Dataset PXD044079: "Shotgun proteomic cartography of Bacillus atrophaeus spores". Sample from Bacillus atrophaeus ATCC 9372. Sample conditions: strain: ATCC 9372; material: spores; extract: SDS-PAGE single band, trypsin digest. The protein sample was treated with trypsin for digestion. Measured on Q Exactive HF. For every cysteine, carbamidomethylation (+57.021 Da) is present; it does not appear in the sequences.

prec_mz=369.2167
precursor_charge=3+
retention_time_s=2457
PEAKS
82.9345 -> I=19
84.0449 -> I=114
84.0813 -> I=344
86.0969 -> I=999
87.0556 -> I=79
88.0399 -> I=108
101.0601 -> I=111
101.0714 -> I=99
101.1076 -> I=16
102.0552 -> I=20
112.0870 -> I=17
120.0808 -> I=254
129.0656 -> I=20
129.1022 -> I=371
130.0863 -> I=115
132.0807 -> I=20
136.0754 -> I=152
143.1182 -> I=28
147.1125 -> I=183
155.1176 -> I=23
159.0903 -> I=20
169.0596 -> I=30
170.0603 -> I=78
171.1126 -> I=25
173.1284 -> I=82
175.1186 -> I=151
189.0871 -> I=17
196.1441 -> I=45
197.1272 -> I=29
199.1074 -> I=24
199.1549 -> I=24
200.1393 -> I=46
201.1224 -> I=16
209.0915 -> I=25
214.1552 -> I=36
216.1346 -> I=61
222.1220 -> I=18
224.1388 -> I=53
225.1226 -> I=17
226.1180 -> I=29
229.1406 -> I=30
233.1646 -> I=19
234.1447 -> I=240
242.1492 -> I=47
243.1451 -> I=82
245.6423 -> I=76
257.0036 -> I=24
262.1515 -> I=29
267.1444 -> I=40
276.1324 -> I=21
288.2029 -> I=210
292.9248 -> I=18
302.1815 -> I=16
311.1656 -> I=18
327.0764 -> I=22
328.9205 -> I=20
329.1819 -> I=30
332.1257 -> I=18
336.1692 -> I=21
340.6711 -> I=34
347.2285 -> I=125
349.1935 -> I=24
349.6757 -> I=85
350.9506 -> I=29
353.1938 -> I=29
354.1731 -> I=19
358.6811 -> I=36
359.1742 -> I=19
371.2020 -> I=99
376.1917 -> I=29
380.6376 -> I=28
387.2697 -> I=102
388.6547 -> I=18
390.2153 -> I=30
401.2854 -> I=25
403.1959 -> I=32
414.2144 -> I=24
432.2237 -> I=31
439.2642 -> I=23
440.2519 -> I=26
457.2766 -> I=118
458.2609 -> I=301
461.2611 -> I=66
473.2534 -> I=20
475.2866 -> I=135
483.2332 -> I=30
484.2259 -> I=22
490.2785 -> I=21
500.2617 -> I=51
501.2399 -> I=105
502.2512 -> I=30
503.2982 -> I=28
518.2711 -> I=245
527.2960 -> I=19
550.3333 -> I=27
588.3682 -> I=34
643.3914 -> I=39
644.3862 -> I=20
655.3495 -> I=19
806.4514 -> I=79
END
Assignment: NKQFIQLSK
Confidence in the match: 0.99
Molecular formula: C50H84N14O14 | Calculated mass: 1104.6291 Da | Precursor error: -0.8 ppm | Bonds covered: 7 of 8 | Organism: Bacillus atrophaeus
Peak annotations: y1 at 147.1125, y2 at 234.1447, y3 at 347.2285, y4 at 475.2866, y5 at 588.3682, b2 at 243.1451, b3 at 371.2020, b4 at 518.2711, y1-H2O at 129.1022, y1-NH3 at 130.0863, y2-H2O at 216.1346, y4-H2O at 457.2766, y4-NH3 at 458.2609, y4-H2O++ at 229.1406, b2-NH3 at 226.1180, b3-H2O at 353.1938, b3-NH3 at 354.1731, b4-H2O at 500.2617, b4-NH3 at 501.2399, a1 at 87.0556, a4 at 490.2785, internal LS-CO at 173.1284, internal LS at 201.1224, internal IQ-CO at 214.1552, internal IQ at 242.1492, internal QF at 276.1324, internal QLS at 329.1819, Q-NH3 immonium at 84.0449, K-NH3 immonium at 84.0813, L/I immonium at 86.0969, Q immonium at 101.0714, K immonium at 101.1076, F immonium at 120.0808